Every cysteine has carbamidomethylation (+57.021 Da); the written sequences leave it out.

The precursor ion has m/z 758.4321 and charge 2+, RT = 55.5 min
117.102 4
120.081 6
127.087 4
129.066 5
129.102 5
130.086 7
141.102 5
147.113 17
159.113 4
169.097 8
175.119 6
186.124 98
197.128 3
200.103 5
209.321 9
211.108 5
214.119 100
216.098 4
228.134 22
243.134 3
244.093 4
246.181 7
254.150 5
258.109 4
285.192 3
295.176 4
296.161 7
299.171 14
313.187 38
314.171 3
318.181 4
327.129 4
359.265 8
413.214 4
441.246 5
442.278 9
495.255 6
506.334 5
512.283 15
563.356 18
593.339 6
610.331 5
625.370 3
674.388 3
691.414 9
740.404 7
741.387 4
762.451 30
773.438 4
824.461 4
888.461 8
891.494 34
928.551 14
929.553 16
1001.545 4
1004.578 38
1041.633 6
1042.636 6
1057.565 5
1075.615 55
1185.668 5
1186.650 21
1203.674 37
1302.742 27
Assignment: NVVQALEAQGFLVK, probability 99%
Formula: C69H114N18O20
Intensity explained: 80%
Cleavages seen: 12 of 13
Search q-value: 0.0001
From protein: Valine--tRNA ligase (valS, Q55522)
Position in protein: 322-335
Measured neutral mass: 1514.850 Da
Order taken from the database: N1-V2
Peak assignments:
120.081 imm. F
129.102 y1-18
130.086 y1-17
147.113 y1
186.124 a2
200.103 int(QA)
214.119 b2
228.134 int(VQ)
243.134 int(LE)
246.181 y2
285.192 a3
295.176 b3-18
296.161 b3-17
299.171 int(VQA)
313.187 b3
314.171 int(ALE)
318.181 int(GFL)
359.265 y3
441.246 b4
495.255 b5-17
506.334 y4
512.283 b5
563.356 y5
593.339 y11-18^2
625.370 b6
674.388 y6-17
691.414 y6
762.451 y7
891.494 y8
1004.578 y9
1075.615 y10
1185.668 y11-18
1186.650 y11-17
1203.674 y11
1302.742 y12
Probable co-eluting peptide: SVCEPMQTGITAIDAM[+15.9949]IPIGR (3+), giving y1 175.119, y4 442.278, y7 773.438, y8 888.461, y9 1001.545

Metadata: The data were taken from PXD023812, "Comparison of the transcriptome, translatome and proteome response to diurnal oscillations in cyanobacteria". The sample under study is from Synechocystis sp. PCC 6803 substr. GT-I. Recorded for this sample: strain: PCC 6803 substrain GT-I; material: cells; medium: BG-11; setting: turbidostat photobioreactor, artificial day-night light regime, 7% CO2. The enzyme used for digestion was trypsin. Fragmentation: HCD; instrument: Q Exactive HF.